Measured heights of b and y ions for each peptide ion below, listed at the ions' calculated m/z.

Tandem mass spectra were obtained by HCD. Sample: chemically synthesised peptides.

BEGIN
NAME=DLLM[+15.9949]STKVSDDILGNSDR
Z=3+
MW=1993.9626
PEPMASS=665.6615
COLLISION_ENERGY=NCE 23
m/z:175.12; intensity:308; label:y1
m/z:229.12; intensity:2769; label:b2
m/z:331.17; intensity:1692; label:y6++
m/z:342.20; intensity:769; label:b3
m/z:377.18; intensity:308; label:y3
m/z:489.24; intensity:461; label:b4
m/z:491.22; intensity:1077; label:y4
m/z:548.24; intensity:10000; label:y5
m/z:553.77; intensity:461; label:b10++
m/z:611.29; intensity:3230; label:b11++
m/z:659.83; intensity:154; label:y12++
m/z:661.33; intensity:6309; label:y6
m/z:667.83; intensity:1846; label:b12++
m/z:710.36; intensity:308; label:y13++
m/z:724.37; intensity:461; label:b13++
m/z:753.87; intensity:1230; label:y14++
m/z:774.41; intensity:615; label:y7
m/z:805.41; intensity:308; label:b7
m/z:827.39; intensity:2000; label:y15++
m/z:883.93; intensity:923; label:y16++
m/z:889.44; intensity:308; label:y8
m/z:904.48; intensity:615; label:b8
m/z:1004.46; intensity:308; label:y9
m/z:1221.57; intensity:2769; label:b11
m/z:1334.65; intensity:1230; label:b12
END

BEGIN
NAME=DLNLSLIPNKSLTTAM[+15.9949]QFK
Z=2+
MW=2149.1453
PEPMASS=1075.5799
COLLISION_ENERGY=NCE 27
m/z:147.11; intensity:300; label:y1
m/z:229.12; intensity:500; label:b2
m/z:294.18; intensity:600; label:y2
m/z:343.16; intensity:2700; label:b3
m/z:422.24; intensity:300; label:y3
m/z:456.25; intensity:1200; label:b4
m/z:543.28; intensity:1801; label:b5
m/z:569.28; intensity:600; label:y4
m/z:640.31; intensity:600; label:y5
m/z:656.36; intensity:2100; label:b6
m/z:691.36; intensity:1200; label:y12++
m/z:741.36; intensity:500; label:y6
m/z:747.90; intensity:300; label:y13++
m/z:769.45; intensity:1400; label:b7
m/z:842.41; intensity:600; label:y7
m/z:847.96; intensity:700; label:y15++
m/z:904.50; intensity:300; label:y16++
m/z:955.49; intensity:200; label:y8
m/z:961.52; intensity:200; label:y17++
m/z:1018.07; intensity:700; label:y18++
m/z:1042.52; intensity:1000; label:y9
m/z:1170.62; intensity:300; label:y10
m/z:1284.66; intensity:400; label:y11
m/z:1381.71; intensity:10000; label:y12
m/z:1409.80; intensity:300; label:b13
m/z:1494.80; intensity:1300; label:y13
m/z:1607.88; intensity:400; label:y14
m/z:1694.91; intensity:700; label:y15
END

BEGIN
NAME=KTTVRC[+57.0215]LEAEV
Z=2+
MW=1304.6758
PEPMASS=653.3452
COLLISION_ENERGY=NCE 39
m/z:118.09; intensity:4857; label:y1
m/z:230.15; intensity:1143; label:b2
m/z:247.13; intensity:857; label:y2
m/z:318.17; intensity:286; label:y3
m/z:373.70; intensity:857; label:b6++
m/z:430.24; intensity:1143; label:b7++
m/z:494.77; intensity:3713; label:b8++
m/z:530.28; intensity:2856; label:b9++
m/z:586.37; intensity:1428; label:b5
m/z:594.81; intensity:1143; label:b10++
m/z:746.40; intensity:1428; label:b6
m/z:859.48; intensity:1714; label:b7
m/z:876.42; intensity:2571; label:y7
m/z:975.49; intensity:1714; label:y8
m/z:988.52; intensity:10000; label:b8
m/z:1059.56; intensity:4571; label:b9
m/z:1076.54; intensity:7713; label:y9
m/z:1177.59; intensity:7713; label:y10
m/z:1188.60; intensity:2571; label:b10
END

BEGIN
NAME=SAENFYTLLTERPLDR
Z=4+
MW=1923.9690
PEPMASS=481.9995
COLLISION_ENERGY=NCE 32
m/z:159.08; intensity:2805; label:b2
m/z:175.12; intensity:5244; label:y1
m/z:288.12; intensity:975; label:b3
m/z:328.70; intensity:1342; label:y5++
m/z:393.22; intensity:975; label:y6++
m/z:402.16; intensity:1586; label:b4
m/z:443.74; intensity:2683; label:y7++
m/z:500.28; intensity:7559; label:y4
m/z:549.23; intensity:4634; label:b5
m/z:556.82; intensity:6343; label:y9++
m/z:607.35; intensity:10000; label:y10++
m/z:688.88; intensity:1342; label:y11++
m/z:712.29; intensity:366; label:b6
m/z:762.41; intensity:244; label:y12++
m/z:813.34; intensity:122; label:b7
END

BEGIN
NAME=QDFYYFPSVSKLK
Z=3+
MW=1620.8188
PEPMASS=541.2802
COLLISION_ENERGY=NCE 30
m/z:147.11; intensity:1200; label:y1
m/z:244.09; intensity:600; label:b2
m/z:260.20; intensity:400; label:y2
m/z:331.22; intensity:100; label:y6++
m/z:379.74; intensity:7598; label:y7++
m/z:388.29; intensity:400; label:y3
m/z:391.16; intensity:1400; label:b3
m/z:453.28; intensity:1600; label:y8++
m/z:475.32; intensity:1500; label:y4
m/z:534.81; intensity:500; label:y9++
m/z:554.22; intensity:1600; label:b4
m/z:574.39; intensity:1300; label:y5
m/z:616.34; intensity:500; label:y10++
m/z:661.42; intensity:3401; label:y6
m/z:689.87; intensity:200; label:y11++
m/z:717.29; intensity:1700; label:b5
m/z:758.48; intensity:10000; label:y7
m/z:864.36; intensity:400; label:b6
m/z:905.55; intensity:900; label:y8
m/z:1068.61; intensity:400; label:y9
END

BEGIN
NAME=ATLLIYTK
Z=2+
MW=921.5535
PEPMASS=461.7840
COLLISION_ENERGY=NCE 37
m/z:147.11; intensity:4399; label:y1
m/z:173.09; intensity:3501; label:b2
m/z:248.16; intensity:10000; label:y2
m/z:286.18; intensity:500; label:b3
m/z:399.26; intensity:200; label:b4
m/z:411.22; intensity:10000; label:y3
m/z:524.31; intensity:5400; label:y4
m/z:637.39; intensity:5000; label:y5
m/z:750.48; intensity:1899; label:y6
m/z:851.52; intensity:200; label:y7
END

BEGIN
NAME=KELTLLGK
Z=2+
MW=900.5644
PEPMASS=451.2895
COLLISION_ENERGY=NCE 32
m/z:147.11; intensity:3200; label:y1
m/z:204.13; intensity:10000; label:y2
m/z:258.14; intensity:1333; label:b2
m/z:317.22; intensity:5332; label:y3
m/z:371.23; intensity:1600; label:b3
m/z:430.30; intensity:2267; label:y4
m/z:472.28; intensity:667; label:b4
m/z:531.35; intensity:3600; label:y5
m/z:585.36; intensity:2267; label:b5
m/z:644.43; intensity:8665; label:y6
m/z:698.44; intensity:800; label:b6
m/z:755.47; intensity:2134; label:b7
m/z:773.48; intensity:9870; label:y7
END

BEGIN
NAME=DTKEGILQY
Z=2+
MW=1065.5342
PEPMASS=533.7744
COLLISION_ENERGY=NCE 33
m/z:182.08; intensity:10000; label:y1
m/z:217.08; intensity:1700; label:b2
m/z:310.14; intensity:1600; label:y2
m/z:345.18; intensity:500; label:b3
m/z:379.21; intensity:400; label:b7++
m/z:423.22; intensity:500; label:y3
m/z:425.74; intensity:800; label:y7++
m/z:443.24; intensity:200; label:b8++
m/z:474.22; intensity:1000; label:b4
m/z:531.24; intensity:1600; label:b5
m/z:644.33; intensity:7300; label:b6
m/z:722.37; intensity:300; label:y6
m/z:757.41; intensity:3000; label:b7
m/z:850.47; intensity:2000; label:y7
m/z:885.47; intensity:800; label:b8
END

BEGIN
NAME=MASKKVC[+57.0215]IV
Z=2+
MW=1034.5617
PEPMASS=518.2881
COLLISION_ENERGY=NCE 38
m/z:118.09; intensity:3501; label:y1
m/z:203.08; intensity:10000; label:b2
m/z:231.17; intensity:3301; label:y2
m/z:290.12; intensity:1600; label:b3
m/z:391.20; intensity:1000; label:y3
m/z:403.21; intensity:700; label:b7++
m/z:417.25; intensity:1400; label:y7++
m/z:418.21; intensity:1000; label:b4
m/z:452.77; intensity:2300; label:y8++
m/z:459.75; intensity:500; label:b8++
m/z:546.31; intensity:1801; label:b5
m/z:618.36; intensity:4700; label:y5
m/z:645.38; intensity:1700; label:b6
m/z:746.46; intensity:1801; label:y6
m/z:805.41; intensity:3799; label:b7
m/z:833.49; intensity:6099; label:y7
m/z:904.53; intensity:3201; label:y8
END